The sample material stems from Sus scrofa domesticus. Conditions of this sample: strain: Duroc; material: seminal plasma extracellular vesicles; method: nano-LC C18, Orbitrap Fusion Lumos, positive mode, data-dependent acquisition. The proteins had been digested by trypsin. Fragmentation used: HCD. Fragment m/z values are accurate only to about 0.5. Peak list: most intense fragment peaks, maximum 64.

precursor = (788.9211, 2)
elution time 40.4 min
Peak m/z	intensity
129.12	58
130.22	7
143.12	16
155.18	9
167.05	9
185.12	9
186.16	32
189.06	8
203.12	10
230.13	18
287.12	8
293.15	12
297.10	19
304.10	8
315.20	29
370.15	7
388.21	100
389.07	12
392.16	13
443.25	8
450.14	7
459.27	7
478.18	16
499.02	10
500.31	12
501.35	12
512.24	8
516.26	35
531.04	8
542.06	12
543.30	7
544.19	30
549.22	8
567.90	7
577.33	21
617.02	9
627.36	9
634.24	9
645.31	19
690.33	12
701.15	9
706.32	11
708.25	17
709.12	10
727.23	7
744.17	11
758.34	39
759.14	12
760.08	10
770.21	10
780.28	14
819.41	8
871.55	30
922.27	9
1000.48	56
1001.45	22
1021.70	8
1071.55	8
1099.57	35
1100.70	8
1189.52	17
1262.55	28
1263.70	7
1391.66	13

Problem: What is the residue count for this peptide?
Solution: Residue count: 15.

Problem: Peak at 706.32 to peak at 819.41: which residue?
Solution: Observed 113.09, residue mass 113.08, matched to leucine or isoleucine (L/I).

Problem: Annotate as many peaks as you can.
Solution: 388.21 [y4] | 459.27 [y5 +A] | 516.26 [y6 +G] | 645.31 [y7 +E] | 758.34 [y8 +L] | 871.55 [y9 +I] | 1000.48 [y10 +E] | 1099.57 [y11 +V] | 1262.55 [y12 +Y] | 1391.66 [y13 +E] | 186.16 [b2 +GK] | 315.20 [b3 +E] | 478.18 [b4 +Y] | 577.33 [b5 +V] | 706.32 [b6 +E] | 819.41 [b7 +I] | 1189.52 [b11] | 129.12 [y1-H2O] | 370.15 [y4-H2O] | 627.36 [y7-H2O] | 297.10 [b3-H2O] | 287.12 [a3] | 450.14 [a4] | 549.22 [a5] | 389.07 [y4+i] | 759.14 [y8+i] | 1001.45 [y10+i] | 1100.70 [y11+i] | 1263.70 [y12+i]

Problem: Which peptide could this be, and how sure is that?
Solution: GKEYVEILEGAPGSK 99%

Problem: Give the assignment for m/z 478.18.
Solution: Ion: b4. m/z: 478.18. Corresponds to the first 4 residues (GKEY), charge 1+.

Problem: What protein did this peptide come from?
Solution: Major seminal plasma glycoprotein PSP-I (P35495), residues 75 to 89; it is shared, with other genes numbering 2.

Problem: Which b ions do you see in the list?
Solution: b2, b3, b4, b5, b6, b7 and b11.

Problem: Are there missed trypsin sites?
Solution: Yes, 1; the enzyme did not cut after K2.